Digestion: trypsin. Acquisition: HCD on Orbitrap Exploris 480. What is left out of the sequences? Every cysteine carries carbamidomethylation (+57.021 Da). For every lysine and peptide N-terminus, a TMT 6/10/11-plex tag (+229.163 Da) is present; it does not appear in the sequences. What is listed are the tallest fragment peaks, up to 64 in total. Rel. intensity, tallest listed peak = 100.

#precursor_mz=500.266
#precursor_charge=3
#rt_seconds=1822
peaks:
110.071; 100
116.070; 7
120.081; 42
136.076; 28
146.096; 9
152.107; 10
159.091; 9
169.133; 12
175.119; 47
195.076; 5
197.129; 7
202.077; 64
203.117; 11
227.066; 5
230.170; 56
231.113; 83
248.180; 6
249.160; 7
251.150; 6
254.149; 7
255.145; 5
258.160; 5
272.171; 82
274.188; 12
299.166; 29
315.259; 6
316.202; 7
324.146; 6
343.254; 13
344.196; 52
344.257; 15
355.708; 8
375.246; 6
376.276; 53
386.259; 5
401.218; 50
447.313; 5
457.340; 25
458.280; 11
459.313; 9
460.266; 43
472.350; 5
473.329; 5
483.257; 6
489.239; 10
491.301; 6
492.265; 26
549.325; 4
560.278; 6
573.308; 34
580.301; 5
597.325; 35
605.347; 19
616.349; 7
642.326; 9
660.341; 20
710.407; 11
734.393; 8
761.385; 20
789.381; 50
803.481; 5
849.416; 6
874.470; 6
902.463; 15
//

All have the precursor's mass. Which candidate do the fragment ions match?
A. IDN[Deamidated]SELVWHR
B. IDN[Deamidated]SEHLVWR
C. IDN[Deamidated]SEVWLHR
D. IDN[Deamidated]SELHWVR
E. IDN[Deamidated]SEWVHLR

Choice D, IDN[Deamidated]SELHWVR. The number of matched b and y ions is 11 for A, 9 for B, 8 for C, 13 for D and 8 for E.

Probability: 99%
Annotated peaks: 175.12: y1, 274.19: y2, 460.27: y3, 597.33: y4, 299.17: y4^2, 710.41: y5, 355.71: y5^2, 343.25: b1, 458.28: b2, 573.31: b3, 660.34: b4, 789.38: b5, 902.46: b6, 580.30: y4-NH3, 642.33: b4-H2O, 315.26: a1, 761.39: a5, 874.47: a6, 110.07: H immonium, 159.09: W immonium, 230.17: intact tag